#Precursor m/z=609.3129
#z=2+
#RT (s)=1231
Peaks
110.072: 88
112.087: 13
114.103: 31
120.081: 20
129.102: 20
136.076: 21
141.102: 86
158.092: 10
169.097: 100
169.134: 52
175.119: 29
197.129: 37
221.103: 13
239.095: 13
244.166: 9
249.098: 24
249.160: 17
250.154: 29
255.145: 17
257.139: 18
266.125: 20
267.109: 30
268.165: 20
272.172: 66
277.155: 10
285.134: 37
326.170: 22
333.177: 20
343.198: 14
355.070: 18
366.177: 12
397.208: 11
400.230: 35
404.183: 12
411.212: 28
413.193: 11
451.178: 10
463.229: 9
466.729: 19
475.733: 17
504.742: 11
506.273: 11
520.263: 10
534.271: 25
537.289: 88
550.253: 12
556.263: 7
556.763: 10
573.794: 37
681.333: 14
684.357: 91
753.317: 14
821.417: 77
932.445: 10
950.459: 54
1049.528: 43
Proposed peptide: APVEHFHQPR
Estimated confidence: 99%
Formula: C55H80N18O14
Theoretical neutral mass: 1216.6101 Da
Precursor mass error: +0.9 ppm
Matched intensity: 84%
Cleavages seen: 9 of 9
Protein match: Alpha-2-macroglobulin (A2M, F6RI47)
Residues: 1194-1203
Protein's organism: Equus caballus
Neutral mass: 1216.611 Da
Marked peaks: 110.072: imm(H) | 112.087: imm(R-NH3) | 120.081: imm(F) | 141.102: a2 | 158.092: y1-NH3 | 169.097: b2 | 169.134: internal PV-CO | 175.119: y1 | 197.129: internal PV | 249.098: internal EH-H2O | 250.154: b3-H2O | 255.145: y2-NH3 | 257.139: internal HF-CO | 266.125: internal HQ | 267.109: internal EH | 268.165: b3 | 272.172: y2 | 285.134: internal HF | 326.170: internal PVE | 366.177: internal VEH | 397.208: b4 | 400.230: y3 | 411.212: y6²⁺ | 413.193: internal FHQ | 463.229: internal PVEH | 466.729: y7-H2O²⁺ | 475.733: y7²⁺ | 506.273: a5 | 520.263: y4-NH3 | 534.271: b5 | 537.289: y4 | 550.253: internal HFHQ | 573.794: y9²⁺ | 681.333: b6 | 684.357: y5 | 821.417: y6 | 932.445: y7-H2O | 950.459: y7 | 1049.528: y8

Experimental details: Species: Equus caballus. Sample details: material: synovial fluid; extract: native (no depletion). Protein digestion was performed with trypsin. Instrument used: Q Exactive.